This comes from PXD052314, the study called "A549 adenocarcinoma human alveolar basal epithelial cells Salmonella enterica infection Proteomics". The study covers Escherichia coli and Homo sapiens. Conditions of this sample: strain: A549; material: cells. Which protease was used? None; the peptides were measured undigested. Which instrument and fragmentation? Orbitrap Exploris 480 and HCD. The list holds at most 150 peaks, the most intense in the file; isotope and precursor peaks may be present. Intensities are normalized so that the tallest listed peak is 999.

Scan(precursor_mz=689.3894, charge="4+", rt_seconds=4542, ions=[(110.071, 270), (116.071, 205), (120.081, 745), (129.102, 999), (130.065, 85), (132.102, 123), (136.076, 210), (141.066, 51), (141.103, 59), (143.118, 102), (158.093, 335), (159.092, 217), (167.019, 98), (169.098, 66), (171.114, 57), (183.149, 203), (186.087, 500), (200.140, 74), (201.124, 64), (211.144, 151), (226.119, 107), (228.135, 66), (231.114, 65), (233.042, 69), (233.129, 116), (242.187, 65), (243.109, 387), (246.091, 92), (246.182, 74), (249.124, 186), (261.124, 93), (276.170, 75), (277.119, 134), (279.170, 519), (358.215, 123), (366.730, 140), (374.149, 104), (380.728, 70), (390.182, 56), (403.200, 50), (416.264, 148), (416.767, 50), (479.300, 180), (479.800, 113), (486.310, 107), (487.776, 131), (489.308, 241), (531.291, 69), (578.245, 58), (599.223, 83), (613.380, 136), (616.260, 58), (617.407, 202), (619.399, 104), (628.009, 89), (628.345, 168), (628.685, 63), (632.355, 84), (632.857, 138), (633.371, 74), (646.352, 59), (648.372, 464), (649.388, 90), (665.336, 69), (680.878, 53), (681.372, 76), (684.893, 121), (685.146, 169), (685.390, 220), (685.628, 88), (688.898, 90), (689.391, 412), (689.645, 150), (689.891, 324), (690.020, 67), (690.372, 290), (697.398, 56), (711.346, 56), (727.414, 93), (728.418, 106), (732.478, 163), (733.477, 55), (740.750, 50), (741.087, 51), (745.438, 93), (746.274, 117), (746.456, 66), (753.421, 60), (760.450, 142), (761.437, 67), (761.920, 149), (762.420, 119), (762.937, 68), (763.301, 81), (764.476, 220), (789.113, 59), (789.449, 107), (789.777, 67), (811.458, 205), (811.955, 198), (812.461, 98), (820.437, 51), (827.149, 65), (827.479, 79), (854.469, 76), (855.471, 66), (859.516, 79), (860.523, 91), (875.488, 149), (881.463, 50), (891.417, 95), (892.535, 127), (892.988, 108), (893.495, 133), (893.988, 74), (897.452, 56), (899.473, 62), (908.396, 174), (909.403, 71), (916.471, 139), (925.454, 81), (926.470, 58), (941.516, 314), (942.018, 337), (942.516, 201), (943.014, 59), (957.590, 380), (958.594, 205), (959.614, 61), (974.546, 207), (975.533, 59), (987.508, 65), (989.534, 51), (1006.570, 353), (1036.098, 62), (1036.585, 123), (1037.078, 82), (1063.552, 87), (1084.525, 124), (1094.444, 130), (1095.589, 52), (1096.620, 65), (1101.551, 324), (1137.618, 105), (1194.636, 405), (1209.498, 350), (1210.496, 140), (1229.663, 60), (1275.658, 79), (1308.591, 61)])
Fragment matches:
619.399 y5
732.478 y6
860.523 y7
957.590 y8
479.300 y8++
697.398 y12++
761.920 y13++
811.458 y14++
892.988 y15++
941.516 y16++
628.009 y16+++
789.113 y20+++
277.119 b2
646.352 b5
745.438 b6
681.372 b11++
899.473 b15++
753.421 y13-NH3++
628.345 b5-H2O
727.414 b6-H2O
249.124 a2
684.893 prec-H2O++++
685.146 prec-NH3++++
689.391 prec++++
110.071 imm H
120.081 imm F
136.076 imm Y
479.800 y8++ isotope
689.645 prec++++ isotope
689.891 prec++++ 2nd isotope
733.477 y6 isotope
762.420 y13++ isotope
789.449 y20+++ isotope
789.777 y20+++ 2nd isotope
811.955 y14++ isotope
812.461 y14++ 2nd isotope
893.495 y15++ isotope
942.018 y16++ isotope
942.516 y16++ 2nd isotope
943.014 y16++ 3rd isotope
958.594 y8 isotope
Putative peptide: EFLKQVKPYVEEGLHPQIIIRAF
Certainty: almost certain
Close rivals: nothing close
Modifications: none
Precursor mass error: +0.6 ppm
Backbone bonds with an ion: 13 of 22
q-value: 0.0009
From protein: T-complex protein 1 subunit eta (CCT7, Q99832)
Position in protein: 103-125
Taxon: Homo sapiens
Observed mass: 2753.528 Da
Order taken from the database: E1-F2, K4-Q5, E12-H15, I19-F23
Likely interfering peptide: NAGMNQFKPIFL/2 at m/z 690.36, with y1 132.102, b2 186.087, b3 243.109, y2 279.170, b4 374.149, y4 489.308, y5 617.407, y6 764.476, b8 891.417, y7 892.535, y8 1006.570, b10 1101.551, y9 1137.618, y10 1194.636